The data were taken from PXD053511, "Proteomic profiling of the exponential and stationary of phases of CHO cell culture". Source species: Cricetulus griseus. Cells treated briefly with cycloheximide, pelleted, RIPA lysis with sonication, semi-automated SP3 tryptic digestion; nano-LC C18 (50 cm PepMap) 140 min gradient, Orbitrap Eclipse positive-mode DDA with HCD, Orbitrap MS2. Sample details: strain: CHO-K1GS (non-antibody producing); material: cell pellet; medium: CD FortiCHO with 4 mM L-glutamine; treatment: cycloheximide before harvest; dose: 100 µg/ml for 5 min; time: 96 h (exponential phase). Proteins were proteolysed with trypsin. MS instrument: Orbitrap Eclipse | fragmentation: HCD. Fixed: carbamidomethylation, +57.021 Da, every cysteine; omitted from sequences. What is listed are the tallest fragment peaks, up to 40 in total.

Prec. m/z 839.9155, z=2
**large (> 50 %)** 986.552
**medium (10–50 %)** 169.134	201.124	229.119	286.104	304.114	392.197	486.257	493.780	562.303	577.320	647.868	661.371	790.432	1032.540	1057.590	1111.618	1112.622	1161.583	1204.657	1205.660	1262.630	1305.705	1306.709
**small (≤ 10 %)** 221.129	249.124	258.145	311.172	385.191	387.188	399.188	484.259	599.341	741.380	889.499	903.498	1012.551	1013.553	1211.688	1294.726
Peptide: SDTITEEELVGLMNK (99%)
Mods: none
Formula: C70H119N17O28S
Theoretical neutral mass: 1677.8131 Da
Mass error: +2.0 ppm
Bond coverage: 8 of 14
Labelled peaks:
286.104: b_3-H2O
304.114: b_3
392.197: y_3
399.188: b_4-H2O
562.303: y_5
661.371: y_6
903.498: y_8
1032.540: y_9
1161.583: y_10
1262.630: y_11
Likely interfering peptide: VETGVLKPGMVVTFAPVNVTTEVK/3 at m/z 839.14, with b_2 229.119, b_4 387.188, b_5 486.257, y_5 577.320, b_6 599.341, y_7 790.432, y_8 889.499, y_9 986.552, b_10 1012.551, y_10 1057.590, b_11 1111.618, y_11 1204.657, y_12 1305.705